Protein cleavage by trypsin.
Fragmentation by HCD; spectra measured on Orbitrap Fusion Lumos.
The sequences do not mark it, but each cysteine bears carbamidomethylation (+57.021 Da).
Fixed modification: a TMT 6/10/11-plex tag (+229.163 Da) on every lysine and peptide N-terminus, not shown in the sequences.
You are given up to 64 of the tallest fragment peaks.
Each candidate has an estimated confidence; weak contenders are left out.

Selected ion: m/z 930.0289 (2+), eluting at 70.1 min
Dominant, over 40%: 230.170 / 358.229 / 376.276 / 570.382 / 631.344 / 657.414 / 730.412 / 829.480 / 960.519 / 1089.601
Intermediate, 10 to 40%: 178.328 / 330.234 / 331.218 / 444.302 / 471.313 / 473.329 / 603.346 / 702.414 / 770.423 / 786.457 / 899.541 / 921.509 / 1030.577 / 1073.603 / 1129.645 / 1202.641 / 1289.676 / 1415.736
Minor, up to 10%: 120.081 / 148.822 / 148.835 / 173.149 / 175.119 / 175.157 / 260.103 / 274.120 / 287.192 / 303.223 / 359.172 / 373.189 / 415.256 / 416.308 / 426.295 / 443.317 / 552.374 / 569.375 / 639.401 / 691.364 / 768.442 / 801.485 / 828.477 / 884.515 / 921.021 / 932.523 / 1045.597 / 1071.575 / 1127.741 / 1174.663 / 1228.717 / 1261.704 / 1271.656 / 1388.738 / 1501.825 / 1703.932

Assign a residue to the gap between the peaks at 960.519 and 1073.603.
The separation is 113.084, consistent with leucine or isoleucine (L/I) at residue mass 113.084.

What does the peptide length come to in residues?
12 residues long.

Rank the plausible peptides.
QICVVMLESPPK
Certainty: 99%
Next best: none found

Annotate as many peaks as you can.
[(570.38, "y3"), (829.48, "b5"), (230.17, "cleaved tag"), (358.23, "b1"), (960.52, "b6"), (657.41, "y4"), (631.34, "b3"), (730.41, "b4"), (376.28, "y1"), (1202.64, "b8"), (1073.60, "b7"), (471.31, "b2"), (473.33, "y2"), (1030.58, "y7"), (1289.68, "b9"), (899.54, "y6"), (1129.65, "y8"), (786.46, "y5"), (330.23, "a1"), (702.41, "a4"), (603.35, "a3"), (921.51, "prec-NH3(2+)"), (1388.74, "y10"), (921.02, "prec-H2O(2+)"), (443.32, "a2"), (1501.83, "y11"), (639.40, "y4-H2O"), (1228.72, "y9"), (932.52, "a6"), (359.17, "internal CVV"), (801.49, "a5"), (552.37, "y3-H2O"), (768.44, "y5-H2O"), (373.19, "internal ICV"), (274.12, "internal IC")]

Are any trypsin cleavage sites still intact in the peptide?
None present.

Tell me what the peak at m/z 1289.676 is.
For m/z 1289.676, the assignment is b9: the first 9 residues (QICVVMLES), charge 1+.

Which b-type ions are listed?
b1, b2, b3, b4, b5, b6, b7, b8 and b9.